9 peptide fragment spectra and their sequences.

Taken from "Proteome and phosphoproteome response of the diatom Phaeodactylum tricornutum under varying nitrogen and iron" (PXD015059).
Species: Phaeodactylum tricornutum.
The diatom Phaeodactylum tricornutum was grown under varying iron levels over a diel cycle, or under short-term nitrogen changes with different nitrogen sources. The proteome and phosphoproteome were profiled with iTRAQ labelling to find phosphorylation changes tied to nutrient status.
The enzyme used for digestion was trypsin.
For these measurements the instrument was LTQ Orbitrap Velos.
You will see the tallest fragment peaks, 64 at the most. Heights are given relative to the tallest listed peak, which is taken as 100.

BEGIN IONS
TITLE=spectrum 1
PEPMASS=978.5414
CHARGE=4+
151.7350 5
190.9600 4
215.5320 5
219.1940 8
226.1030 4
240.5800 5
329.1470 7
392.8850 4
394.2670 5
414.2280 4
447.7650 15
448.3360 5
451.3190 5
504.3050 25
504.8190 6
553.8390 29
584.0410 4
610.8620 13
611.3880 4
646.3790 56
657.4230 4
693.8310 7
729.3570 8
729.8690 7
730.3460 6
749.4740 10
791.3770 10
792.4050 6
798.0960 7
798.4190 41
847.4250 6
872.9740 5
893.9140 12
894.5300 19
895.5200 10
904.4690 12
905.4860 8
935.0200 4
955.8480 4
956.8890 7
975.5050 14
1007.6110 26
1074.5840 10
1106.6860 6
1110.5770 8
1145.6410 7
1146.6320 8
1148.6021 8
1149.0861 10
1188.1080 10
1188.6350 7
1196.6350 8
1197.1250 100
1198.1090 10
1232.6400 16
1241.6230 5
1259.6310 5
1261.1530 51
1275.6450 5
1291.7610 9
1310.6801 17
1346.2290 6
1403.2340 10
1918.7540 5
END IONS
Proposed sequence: [+304.2054]-YLAELLVNAVGAPPYGTDK[+304.2054]DEELGLVTTTPR
Probability correct: 90%
Not ruled out: -
Modifications: an iTRAQ 8-plex tag on the N-terminus and an iTRAQ 8-plex tag on K19 | Cleavages seen: 9 of 30 | Source protein: Uncharacterized protein (PTTT1_LOCUS42390, A0A8J9T3K4) | Location: 21-51 | Species: Phaeodactylum tricornutum
Peak identities: {"y18^2": 1148.60, "y19^2": 1197.13, "y19^3": 798.42, "y20^2": 1232.64, "y21^2": 1261.15, "y22^2": 1310.68, "y23^2": 1346.23, "y24^2": 1403.23, "b5": 894.53, "b6": 1007.61, "b7": 1106.69, "b9": 1291.76, "y8-NH3^2": 414.23, "y13-H2O^2": 872.97, "y19-H2O^2": 1188.11, "y19-NH3^2": 1188.64, "int DK[+304.2054]DE": 792.41}

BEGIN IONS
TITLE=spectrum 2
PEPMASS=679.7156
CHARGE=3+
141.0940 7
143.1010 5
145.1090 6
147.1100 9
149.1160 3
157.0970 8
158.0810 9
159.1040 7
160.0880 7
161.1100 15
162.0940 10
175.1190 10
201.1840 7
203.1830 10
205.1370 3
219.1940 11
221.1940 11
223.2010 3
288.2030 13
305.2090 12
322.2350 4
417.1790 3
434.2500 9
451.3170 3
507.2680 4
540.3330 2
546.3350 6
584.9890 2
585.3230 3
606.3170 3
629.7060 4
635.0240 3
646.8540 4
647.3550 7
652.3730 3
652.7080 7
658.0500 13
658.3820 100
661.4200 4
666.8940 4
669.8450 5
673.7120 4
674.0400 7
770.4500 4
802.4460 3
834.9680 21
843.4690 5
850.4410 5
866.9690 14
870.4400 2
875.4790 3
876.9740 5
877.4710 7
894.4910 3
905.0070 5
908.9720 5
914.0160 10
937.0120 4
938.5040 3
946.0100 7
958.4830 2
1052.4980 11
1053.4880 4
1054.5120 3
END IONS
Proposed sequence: [+304.2054]-EVNK[+304.2054]SGHLM[+15.9949]ELR
Probability correct: 90%
Not ruled out: -
Modifications: an iTRAQ 8-plex tag on the N-terminus, an iTRAQ 8-plex tag on K4 and oxidation on M9 | Cleavages seen: 5 of 11 | Source protein: 30S ribosomal protein S21 (PTTT1_LOCUS4086, A0A8J9S2B3) | Location: 31-42 | Species: Phaeodactylum tricornutum
Peak identities: {"y1": 175.12, "y2": 288.20, "y8": 958.48, "y11^2": 802.45, "b1": 434.25, "b3": 647.36, "b4^2": 540.33, "b10^2": 875.48, "y11-CH4SO^2": 770.45, "b10-NH3^2": 866.97, "precursor-CH4SO^3": 658.38, "precursor-H2O^3": 673.71, "precursor-NH3^3": 674.04}

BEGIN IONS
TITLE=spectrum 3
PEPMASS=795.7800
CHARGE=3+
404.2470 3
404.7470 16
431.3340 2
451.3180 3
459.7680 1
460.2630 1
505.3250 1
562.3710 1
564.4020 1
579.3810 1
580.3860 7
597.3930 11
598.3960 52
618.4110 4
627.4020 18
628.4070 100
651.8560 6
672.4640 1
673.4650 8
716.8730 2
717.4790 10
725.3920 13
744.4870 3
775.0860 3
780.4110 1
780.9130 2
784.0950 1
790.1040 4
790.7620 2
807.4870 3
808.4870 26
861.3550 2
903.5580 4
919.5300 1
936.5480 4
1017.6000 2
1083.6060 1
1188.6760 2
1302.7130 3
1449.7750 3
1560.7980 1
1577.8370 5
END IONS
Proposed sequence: [+304.2054]-SILVWNGNNFQPM[+15.9949]LK[+304.2054]
Probability correct: 99%
Not ruled out: -
Modifications: an iTRAQ 8-plex tag on the N-terminus, oxidation on M13 and an iTRAQ 8-plex tag on K15 | Cleavages seen: 11 of 14 | Source protein: Uncharacterized protein (PTTT1_LOCUS14754, A0A8J9S2J6) | Location: 169-183 | Species: Phaeodactylum tricornutum
Peak identities: {"y1": 451.32, "y2": 564.40, "y4": 808.49, "y4^2": 404.75, "y5": 936.55, "y6": 1083.61, "b2": 505.33, "b3": 618.41, "b4": 717.48, "b5": 903.56, "b6": 1017.60, "b8": 1188.68, "b9": 1302.71, "b10": 1449.78, "b11": 1577.84, "y4-CH4SO": 744.49, "y5-NH3": 919.53, "y5-NH3^2": 460.26, "b11-NH3": 1560.80, "precursor-NH3^3": 790.10}

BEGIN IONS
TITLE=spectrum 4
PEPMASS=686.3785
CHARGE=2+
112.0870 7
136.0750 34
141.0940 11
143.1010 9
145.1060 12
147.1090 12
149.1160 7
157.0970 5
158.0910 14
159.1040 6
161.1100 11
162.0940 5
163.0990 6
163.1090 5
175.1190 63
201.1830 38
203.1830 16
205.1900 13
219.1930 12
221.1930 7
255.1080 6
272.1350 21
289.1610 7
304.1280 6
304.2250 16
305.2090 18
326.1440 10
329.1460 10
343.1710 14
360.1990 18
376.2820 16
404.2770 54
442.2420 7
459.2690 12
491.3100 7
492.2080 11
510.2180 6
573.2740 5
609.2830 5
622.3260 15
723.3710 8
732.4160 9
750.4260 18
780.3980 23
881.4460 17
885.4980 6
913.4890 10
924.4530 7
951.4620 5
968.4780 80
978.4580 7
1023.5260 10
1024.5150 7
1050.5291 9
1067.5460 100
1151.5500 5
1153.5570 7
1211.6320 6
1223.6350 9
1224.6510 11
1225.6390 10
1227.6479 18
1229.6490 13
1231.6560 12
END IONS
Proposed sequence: [+304.2054]-VSTGTYVANR
Probability correct: 99%
Not ruled out: -
Modifications: an iTRAQ 8-plex tag on the N-terminus | Cleavages seen: 9 of 9 | Source protein: Proteasome endopeptidase complex (PTTT1_LOCUS46801, A0A8J9X6G3) | Location: 44-53 | Species: Phaeodactylum tricornutum
Peak identities: {"y1": 175.12, "y2": 289.16, "y3": 360.20, "y4": 459.27, "y5": 622.33, "y6": 723.37, "y7": 780.40, "y8": 881.45, "y9": 968.48, "b1": 404.28, "b2": 491.31, "b5": 750.43, "b6": 913.49, "y1-NH3": 158.09, "y2-NH3": 272.14, "y3-NH3": 343.17, "y4-NH3": 442.24, "y9-NH3": 951.46, "b5-H2O": 732.42, "a1": 376.28, "a6": 885.50, "immonium R-NH3": 112.09, "immonium Y": 136.08, "tag ion": 305.21}

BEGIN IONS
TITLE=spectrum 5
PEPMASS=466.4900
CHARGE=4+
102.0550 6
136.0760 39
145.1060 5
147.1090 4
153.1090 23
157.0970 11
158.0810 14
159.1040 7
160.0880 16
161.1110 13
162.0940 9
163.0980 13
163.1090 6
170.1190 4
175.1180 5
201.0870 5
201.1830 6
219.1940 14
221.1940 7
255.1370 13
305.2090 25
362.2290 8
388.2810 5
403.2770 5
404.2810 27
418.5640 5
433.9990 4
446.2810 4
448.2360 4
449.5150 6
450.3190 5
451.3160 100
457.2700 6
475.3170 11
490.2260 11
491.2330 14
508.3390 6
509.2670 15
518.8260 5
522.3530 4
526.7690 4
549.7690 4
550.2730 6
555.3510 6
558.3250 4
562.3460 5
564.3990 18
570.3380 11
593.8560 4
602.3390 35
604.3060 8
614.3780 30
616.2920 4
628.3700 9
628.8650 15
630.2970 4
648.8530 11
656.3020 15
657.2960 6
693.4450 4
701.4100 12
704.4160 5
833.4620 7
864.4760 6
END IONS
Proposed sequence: [+304.2054]-VAETM[+15.9949]M[+15.9949]YSYK[+304.2054]
Probability correct: 99%
Not ruled out: -
Modifications: an iTRAQ 8-plex tag on the N-terminus, oxidation on M5, oxidation on M6 and an iTRAQ 8-plex tag on K10 | Cleavages seen: 7 of 9 | Source protein: UDP-glucuronate decarboxylase (PHATRDRAFT_41531, B7GEG7) | Location: 338-347 | Species: Phaeodactylum tricornutum
Peak identities: {"y1": 451.32, "y2": 614.38, "y3": 701.41, "y4": 864.48, "y7^2": 630.30, "b1": 404.28, "b2": 475.32, "immonium E": 102.06, "immonium Y": 136.08, "tag ion": 305.21}

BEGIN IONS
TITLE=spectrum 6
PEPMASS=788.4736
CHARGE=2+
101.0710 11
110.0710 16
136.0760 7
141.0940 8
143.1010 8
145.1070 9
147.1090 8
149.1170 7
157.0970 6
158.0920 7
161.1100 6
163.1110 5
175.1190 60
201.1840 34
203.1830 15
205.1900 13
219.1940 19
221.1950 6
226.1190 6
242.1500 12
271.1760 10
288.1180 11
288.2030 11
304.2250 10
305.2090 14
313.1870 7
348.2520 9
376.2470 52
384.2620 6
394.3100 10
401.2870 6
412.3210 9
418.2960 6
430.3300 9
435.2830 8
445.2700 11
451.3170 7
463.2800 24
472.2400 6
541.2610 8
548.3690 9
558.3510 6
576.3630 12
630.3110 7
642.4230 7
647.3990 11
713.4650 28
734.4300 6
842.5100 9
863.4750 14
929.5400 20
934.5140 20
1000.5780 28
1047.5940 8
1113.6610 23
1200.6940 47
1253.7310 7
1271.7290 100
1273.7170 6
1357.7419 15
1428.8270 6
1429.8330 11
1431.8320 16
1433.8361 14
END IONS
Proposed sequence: [+304.2054]-ASLASEALQLLR
Probability correct: 99%
Not ruled out: -
Modifications: an iTRAQ 8-plex tag on the N-terminus | Cleavages seen: 11 of 11 | Source protein: Nucleotide exchange factor SIL1 (PTTT1_LOCUS52205, A0A8J9X915) | Location: 526-537 | Species: Phaeodactylum tricornutum
Peak identities: {"y1": 175.12, "y2": 288.20, "y3": 401.29, "y5": 642.42, "y6": 713.47, "y7": 842.51, "y8": 929.54, "y9": 1000.58, "y10": 1113.66, "y11": 1200.69, "b1": 376.25, "b2": 463.28, "b3": 576.36, "b4": 647.40, "b5": 734.43, "b6": 863.48, "b7": 934.51, "b8": 1047.59, "y1-NH3": 158.09, "y2-NH3": 271.18, "y3-NH3": 384.26, "b2-H2O": 445.27, "b3-H2O": 558.35, "a1": 348.25, "a2": 435.28, "a3": 548.37, "int LQ": 242.15, "int ASE": 288.12, "int ALQ": 313.19, "immonium Q": 101.07}

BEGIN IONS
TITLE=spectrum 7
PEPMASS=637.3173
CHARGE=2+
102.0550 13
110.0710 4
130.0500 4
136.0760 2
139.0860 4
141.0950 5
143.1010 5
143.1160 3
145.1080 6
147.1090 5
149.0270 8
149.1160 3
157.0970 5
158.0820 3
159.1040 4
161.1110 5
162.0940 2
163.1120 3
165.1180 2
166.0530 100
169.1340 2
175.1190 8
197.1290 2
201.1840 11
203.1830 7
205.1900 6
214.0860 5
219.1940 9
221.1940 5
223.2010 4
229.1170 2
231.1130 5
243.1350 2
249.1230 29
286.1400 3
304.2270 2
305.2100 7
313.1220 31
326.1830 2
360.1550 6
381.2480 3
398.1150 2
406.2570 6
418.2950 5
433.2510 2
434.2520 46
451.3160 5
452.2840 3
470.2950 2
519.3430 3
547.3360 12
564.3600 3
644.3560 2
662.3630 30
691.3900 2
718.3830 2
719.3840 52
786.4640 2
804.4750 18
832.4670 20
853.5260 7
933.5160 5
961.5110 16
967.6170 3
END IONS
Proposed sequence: [+304.2054]-ELDGLEFM[+15.9949]
Probability correct: 99%
Not ruled out: -
Modifications: an iTRAQ 8-plex tag on the N-terminus and oxidation on M8 | Cleavages seen: 7 of 7 | Source protein: Acetyl-coa carboxylase (ACC1, B7G7S4) | Location: 2085-2092 | Species: Phaeodactylum tricornutum
Peak identities: {"y1": 166.05, "y2": 313.12, "b1": 434.25, "b2": 547.34, "b3": 662.36, "b4": 719.38, "b5": 832.47, "b6": 961.51, "y2-CH4SO": 249.12, "b3-H2O": 644.36, "a1": 406.26, "a2": 519.34, "a4": 691.39, "a5": 804.48, "a6": 933.52, "int LD": 229.12, "int LE": 243.14, "int LDG": 286.14, "immonium E": 102.06, "tag ion": 305.21}

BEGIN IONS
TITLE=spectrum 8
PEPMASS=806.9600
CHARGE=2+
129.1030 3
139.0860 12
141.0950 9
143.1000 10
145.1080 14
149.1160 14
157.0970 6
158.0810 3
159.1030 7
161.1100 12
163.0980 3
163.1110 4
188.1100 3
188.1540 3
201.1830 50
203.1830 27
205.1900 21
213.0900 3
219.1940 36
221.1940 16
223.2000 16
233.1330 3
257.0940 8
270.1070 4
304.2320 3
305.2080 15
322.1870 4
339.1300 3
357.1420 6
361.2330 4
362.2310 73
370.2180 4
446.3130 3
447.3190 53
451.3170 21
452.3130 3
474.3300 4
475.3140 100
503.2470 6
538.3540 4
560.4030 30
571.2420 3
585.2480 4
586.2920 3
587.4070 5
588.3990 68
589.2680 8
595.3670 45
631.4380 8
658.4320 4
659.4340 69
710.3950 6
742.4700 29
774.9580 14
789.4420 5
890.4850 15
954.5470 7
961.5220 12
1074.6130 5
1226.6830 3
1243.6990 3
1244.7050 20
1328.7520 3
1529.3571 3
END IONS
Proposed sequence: [+304.2054]-GLIAM[+15.9949]PDGSK[+304.2054]
Probability correct: 99%
Not ruled out: -
Modifications: an iTRAQ 8-plex tag on the N-terminus, oxidation on M5 and an iTRAQ 8-plex tag on K10 | Cleavages seen: 7 of 9 | Source protein: Porphobilinogen deaminase, chloroplastic (PTTT1_LOCUS54484, A0A8J9TGU4) | Location: 270-279 | Species: Phaeodactylum tricornutum
Peak identities: {"y1": 451.32, "y3": 595.37, "y4": 710.40, "b1": 362.23, "b2": 475.31, "b3": 588.40, "b4": 659.43, "y5-H2O": 789.44, "y6-CH4SO": 890.49, "y7-CH4SO": 961.52, "b5-CH4SO": 742.47, "b7-CH4SO": 954.55, "a2": 447.32, "a3": 560.40, "a4": 631.44, "precursor-CH4SO^2": 774.96, "int PDG": 270.11, "tag ion": 305.21}

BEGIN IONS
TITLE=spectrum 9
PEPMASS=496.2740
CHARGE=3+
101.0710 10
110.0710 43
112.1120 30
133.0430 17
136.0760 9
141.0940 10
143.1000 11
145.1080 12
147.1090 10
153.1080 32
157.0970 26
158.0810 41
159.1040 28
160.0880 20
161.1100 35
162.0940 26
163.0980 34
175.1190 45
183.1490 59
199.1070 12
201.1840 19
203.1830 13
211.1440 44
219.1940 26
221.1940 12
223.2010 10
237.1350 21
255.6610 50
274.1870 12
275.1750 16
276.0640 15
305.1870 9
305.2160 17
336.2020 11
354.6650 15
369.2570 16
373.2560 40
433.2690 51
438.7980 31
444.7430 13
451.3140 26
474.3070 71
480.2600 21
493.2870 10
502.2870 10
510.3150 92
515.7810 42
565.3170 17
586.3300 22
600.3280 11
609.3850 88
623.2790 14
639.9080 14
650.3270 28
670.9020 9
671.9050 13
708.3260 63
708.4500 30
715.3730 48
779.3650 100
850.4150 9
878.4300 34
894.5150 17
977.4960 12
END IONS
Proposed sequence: [+304.2054]-QC[+57.0215]DAVVHVVR
Probability correct: 99%
Not ruled out: -
Modifications: an iTRAQ 8-plex tag on the N-terminus and carbamidomethylation on C2 | Cleavages seen: 9 of 9 | Source protein: Obg-like ATPase homolog (PTTT1_LOCUS25621, A0A8J9T6V9) | Location: 56-65 | Species: Phaeodactylum tricornutum
Peak identities: {"y1": 175.12, "y2": 274.19, "y3": 373.26, "y4": 510.32, "y4^2": 255.66, "y5": 609.39, "y6": 708.45, "y8": 894.52, "b1": 433.27, "b3": 708.33, "b4": 779.37, "b5": 878.43, "b6": 977.50, "y4-NH3": 493.29, "int VH": 237.14, "int C[+57.0215]D": 276.06, "int VVH": 336.20, "immonium Q": 101.07, "immonium H": 110.07, "immonium C(cam)": 133.04}